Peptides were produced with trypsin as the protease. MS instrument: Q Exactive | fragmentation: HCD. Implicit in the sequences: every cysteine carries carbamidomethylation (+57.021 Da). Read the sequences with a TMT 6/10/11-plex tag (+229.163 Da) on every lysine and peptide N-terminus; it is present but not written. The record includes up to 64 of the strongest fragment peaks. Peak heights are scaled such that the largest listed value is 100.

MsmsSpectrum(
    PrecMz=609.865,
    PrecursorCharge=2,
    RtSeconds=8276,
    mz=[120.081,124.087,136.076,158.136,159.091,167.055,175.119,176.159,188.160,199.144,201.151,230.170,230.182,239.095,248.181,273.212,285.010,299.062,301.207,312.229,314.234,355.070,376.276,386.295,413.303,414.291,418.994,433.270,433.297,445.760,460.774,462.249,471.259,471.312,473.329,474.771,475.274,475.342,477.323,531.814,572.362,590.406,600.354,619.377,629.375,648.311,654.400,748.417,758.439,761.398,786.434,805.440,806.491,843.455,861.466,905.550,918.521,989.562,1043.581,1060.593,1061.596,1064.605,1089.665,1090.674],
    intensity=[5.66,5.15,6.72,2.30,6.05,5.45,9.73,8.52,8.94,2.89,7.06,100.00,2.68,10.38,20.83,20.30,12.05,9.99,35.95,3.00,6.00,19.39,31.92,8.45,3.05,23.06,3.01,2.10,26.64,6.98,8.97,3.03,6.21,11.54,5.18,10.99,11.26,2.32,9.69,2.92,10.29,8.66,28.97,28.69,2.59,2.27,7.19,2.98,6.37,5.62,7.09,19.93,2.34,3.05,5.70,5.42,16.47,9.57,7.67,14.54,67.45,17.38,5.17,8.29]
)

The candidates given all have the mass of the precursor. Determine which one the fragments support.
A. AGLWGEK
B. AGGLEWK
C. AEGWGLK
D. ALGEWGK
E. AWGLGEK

Result: D, ALGEWGK. Matched b and y ions by option: 6 for A, 4 for B, 4 for C, 12 for D and 4 for E.

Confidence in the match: 0.99
Peak annotations: tag ion = 230.170; b1 = 301.207; y1 = 376.276; b4 = 600.354; y3 = 619.377; y2 = 433.297; b2 = 414.291; a1 = 273.212; y5 = 805.440; y6 = 918.521; b3 = 471.312; a4 = 572.362; a2 = 386.295; b5 = 786.434; a5 = 758.439; imm W = 159.091; b6 = 843.455; y4 = 748.417